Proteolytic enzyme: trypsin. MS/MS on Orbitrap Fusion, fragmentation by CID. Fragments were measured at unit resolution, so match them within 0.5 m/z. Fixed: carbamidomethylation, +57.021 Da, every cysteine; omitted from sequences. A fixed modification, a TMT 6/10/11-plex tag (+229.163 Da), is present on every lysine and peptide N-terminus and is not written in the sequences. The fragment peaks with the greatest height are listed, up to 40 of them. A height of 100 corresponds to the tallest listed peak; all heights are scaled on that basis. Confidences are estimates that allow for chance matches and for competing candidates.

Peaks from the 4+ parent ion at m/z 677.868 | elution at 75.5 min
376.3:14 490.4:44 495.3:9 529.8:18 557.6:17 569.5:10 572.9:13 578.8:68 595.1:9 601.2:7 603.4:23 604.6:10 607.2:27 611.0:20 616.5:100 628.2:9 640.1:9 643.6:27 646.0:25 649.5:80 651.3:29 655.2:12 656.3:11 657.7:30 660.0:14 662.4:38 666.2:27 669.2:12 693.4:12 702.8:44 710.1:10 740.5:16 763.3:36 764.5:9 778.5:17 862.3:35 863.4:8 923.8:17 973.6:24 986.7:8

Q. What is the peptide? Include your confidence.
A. QHQNTM(+15.99)EDKFIVCLNK
Confidence: 99%

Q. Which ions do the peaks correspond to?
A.
y1 +K 376.3
y2 +N 490.4
y3 +L 603.4
y4 +C 763.3
y12^2 986.7
b2 +QH 495.3
b9^3 529.8
b10^3 +F 578.8
b11^2 +I 923.8
b11^3 616.5
b12^2 +V 973.6
b12^3 649.5
b13^3 +C 702.8
y8^2 or b14^3 740.5
b15^3 or y15-H2O^3 778.5
y5 or y10^2 862.3
y4 isotope 764.5

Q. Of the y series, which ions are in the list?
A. y1, y2, y3, y4 and y12.

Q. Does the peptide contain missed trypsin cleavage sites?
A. Yes; the enzyme missed 1, after K9.